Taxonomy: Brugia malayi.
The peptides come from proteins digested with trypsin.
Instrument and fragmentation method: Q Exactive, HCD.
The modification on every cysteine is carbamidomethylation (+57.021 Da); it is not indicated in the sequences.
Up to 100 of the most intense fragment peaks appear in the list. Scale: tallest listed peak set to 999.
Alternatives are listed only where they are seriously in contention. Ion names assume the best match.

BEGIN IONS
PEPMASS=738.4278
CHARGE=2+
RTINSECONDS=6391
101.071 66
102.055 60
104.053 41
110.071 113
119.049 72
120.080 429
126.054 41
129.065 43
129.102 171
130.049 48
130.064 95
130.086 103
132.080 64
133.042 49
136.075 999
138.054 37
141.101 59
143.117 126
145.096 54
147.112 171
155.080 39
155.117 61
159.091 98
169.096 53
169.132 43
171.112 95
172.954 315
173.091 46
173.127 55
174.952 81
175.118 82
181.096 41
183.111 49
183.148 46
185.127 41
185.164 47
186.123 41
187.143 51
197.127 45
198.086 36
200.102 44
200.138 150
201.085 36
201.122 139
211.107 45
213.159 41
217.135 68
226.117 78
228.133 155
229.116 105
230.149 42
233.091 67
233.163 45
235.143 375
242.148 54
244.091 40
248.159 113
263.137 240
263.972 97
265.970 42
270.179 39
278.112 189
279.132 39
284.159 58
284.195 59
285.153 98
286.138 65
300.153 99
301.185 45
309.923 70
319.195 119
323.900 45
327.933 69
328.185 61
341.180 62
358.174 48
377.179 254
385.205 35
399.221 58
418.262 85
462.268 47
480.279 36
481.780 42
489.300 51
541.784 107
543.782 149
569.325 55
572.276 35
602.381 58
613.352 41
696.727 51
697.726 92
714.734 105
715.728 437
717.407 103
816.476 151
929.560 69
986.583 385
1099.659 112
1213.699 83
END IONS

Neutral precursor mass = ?
In daltons, 1474.841, from (m/z − 1.00728) × 2.

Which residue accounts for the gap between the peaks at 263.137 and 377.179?
Taking the difference yields 114.042, in agreement with asparagine (N), residue mass 114.043.

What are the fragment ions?
147.112  y1
248.159  y2
319.195  y3
418.262  y4
489.300  y5
602.381  y6
717.407  y7
816.476  y8
929.560  y9
986.583  y10
1099.659  y11
1213.699  y12
263.137  b2
377.179  b3
129.102  y1-18
130.086  y1-17
230.149  y2-18
301.185  y3-18
235.143  a2
242.148  internal-AVA
270.179  internal-GLV
284.195  internal-LGL
285.153  internal-NLG
300.153  internal-DLA
328.185  internal-LVD
385.205  internal-GLVD
399.221  internal-VDLA
136.075  immonium Y

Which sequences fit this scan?
VYNLGLVDLAVATK, near certain